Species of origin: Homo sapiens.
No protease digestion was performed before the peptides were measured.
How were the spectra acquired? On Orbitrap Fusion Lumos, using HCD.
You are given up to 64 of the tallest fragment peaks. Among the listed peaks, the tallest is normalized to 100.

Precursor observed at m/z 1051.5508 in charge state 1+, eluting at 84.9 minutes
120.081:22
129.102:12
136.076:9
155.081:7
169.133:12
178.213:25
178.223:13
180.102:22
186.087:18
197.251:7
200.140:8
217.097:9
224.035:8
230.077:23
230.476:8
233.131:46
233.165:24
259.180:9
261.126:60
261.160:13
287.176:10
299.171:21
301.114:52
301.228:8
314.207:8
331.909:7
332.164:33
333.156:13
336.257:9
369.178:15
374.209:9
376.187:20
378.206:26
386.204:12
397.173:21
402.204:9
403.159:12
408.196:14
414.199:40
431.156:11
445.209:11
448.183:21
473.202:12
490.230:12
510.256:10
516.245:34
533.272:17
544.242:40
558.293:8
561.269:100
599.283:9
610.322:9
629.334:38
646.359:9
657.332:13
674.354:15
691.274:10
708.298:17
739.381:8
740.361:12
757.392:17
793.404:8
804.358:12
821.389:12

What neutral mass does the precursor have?
Applying (m/z − 1.00728) × 1 yields 1050.544 Da.

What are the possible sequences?
FLDNAIM[+15.9949]IV
Match probability: 99%

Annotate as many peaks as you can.
378.206,y(3)
261.160,b(2)
376.187,b(3)
490.230,b(4)
561.269,b(5)
674.354,b(6)
821.389,b(7)
314.207,y(3)-CH4SO
473.202,b(4)-NH3
544.242,b(5)-NH3
657.332,b(6)-NH3
757.392,b(7)-CH4SO
804.358,b(7)-NH3
233.165,a(2)
533.272,a(5)
646.359,a(6)
299.171,int. NAI
301.114,int. DNA
332.164,int. AIM[+15.9949]
374.209,int. IM[+15.9949]I
414.199,int. LDNA
120.081,immonium F

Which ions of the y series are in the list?
y3.

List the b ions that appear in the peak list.
b2, b3, b4, b5, b6 and b7.